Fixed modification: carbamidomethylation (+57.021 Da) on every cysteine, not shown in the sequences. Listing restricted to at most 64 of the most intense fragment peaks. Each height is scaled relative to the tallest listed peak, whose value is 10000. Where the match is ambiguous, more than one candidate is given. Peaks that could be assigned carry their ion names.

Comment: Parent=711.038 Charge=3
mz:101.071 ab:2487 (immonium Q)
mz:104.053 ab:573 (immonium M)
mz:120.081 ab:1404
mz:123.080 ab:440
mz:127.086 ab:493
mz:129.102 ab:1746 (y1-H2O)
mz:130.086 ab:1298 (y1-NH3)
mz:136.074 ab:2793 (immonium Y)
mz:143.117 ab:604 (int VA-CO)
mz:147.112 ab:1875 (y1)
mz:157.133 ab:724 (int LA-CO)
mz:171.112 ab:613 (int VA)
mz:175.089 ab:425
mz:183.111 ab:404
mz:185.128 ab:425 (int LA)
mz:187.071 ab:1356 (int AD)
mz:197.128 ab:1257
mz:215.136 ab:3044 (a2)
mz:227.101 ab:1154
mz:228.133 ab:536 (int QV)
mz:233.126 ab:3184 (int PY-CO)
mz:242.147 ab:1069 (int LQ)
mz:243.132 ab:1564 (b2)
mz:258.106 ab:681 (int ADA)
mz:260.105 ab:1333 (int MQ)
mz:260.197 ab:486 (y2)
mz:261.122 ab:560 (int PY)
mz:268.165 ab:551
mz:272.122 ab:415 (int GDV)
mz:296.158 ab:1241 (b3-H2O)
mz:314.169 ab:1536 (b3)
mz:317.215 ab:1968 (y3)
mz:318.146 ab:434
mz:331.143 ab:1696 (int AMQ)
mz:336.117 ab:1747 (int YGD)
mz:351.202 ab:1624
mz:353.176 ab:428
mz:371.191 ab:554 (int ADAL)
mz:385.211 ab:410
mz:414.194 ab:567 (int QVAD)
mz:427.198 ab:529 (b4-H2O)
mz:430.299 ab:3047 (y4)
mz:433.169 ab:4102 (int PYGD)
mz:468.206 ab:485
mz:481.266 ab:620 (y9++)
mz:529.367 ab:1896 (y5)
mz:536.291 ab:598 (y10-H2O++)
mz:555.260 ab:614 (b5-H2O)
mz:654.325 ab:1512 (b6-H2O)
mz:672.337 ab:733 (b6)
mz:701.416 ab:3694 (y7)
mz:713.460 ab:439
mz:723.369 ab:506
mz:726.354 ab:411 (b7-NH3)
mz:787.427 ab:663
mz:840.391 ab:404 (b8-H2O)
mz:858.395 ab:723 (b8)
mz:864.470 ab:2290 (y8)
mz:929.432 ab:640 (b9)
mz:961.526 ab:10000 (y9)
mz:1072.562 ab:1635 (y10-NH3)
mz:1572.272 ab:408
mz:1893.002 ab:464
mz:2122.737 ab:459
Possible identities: {"ELAMQVADALQPYGDVLGLK": "99%"}
PTMs: none
Molecular formula: C95H155N23O30S
Calculated mass: 2130.1031 Da
Bond coverage: 13 of 19
Precursor neutral mass: 2130.092 Da

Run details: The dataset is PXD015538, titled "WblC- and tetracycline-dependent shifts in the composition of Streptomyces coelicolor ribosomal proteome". Taxon: Streptomyces coelicolor A3(2). YEME cultures treated with 0.25 µg/ml tetracycline for 2 h; 70S ribosomes purified by sucrose gradient, urea denatured, reduced, alkylated, trypsin digested, C18 cleaned; nanoLC C18 100 min gradient, Q Exactive HCD, label-free quantification in MaxQuant. Experimental condition: strain: A3(2); material: 70S ribosome fraction; genotype: wblC deletion mutant; treatment: tetracycline; dose: 0.25 µg/ml; time: 2 h. Digest: trypsin. Spectra from Q Exactive, fragmentation method HCD.